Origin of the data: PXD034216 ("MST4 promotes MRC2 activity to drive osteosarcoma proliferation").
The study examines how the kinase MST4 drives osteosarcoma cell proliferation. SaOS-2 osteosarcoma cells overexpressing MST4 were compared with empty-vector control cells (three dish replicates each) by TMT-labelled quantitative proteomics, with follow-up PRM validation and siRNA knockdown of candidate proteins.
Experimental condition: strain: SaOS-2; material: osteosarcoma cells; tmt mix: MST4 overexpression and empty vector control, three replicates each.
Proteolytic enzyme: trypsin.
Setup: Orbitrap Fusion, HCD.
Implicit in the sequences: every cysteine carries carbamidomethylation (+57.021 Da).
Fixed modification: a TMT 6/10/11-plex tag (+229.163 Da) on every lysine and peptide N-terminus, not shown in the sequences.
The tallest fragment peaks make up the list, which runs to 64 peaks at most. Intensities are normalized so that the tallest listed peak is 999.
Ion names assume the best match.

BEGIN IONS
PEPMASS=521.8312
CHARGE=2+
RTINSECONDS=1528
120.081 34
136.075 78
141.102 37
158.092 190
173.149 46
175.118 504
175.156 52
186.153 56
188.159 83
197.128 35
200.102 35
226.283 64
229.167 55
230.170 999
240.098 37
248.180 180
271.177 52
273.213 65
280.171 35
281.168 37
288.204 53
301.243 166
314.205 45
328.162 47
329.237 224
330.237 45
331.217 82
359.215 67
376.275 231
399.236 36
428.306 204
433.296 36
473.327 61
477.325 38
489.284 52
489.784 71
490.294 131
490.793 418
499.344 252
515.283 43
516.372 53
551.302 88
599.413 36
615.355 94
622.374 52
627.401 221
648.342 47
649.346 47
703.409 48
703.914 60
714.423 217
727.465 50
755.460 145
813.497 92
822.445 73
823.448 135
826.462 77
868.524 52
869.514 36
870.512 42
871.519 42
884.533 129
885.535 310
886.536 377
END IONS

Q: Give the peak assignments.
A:
175.118  y1
288.204  y2
615.355  y5
714.423  y6
329.237  b1
428.306  b2
499.344  b3
627.401  b4
755.460  b5
158.092  y1-NH3
271.177  y2-NH3
399.236  y3-NH3
301.243  a1
727.465  a5
328.162  AQQ internal
230.170  cleaved tag

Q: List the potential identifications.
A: VVAQQIR (99%)

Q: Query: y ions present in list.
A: y1, y2, y5 and y6.

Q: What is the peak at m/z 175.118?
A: The ion observed at m/z 175.118 is y1. It represents the last residue (R), charge 1+.

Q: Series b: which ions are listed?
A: b1, b2, b3, b4 and b5.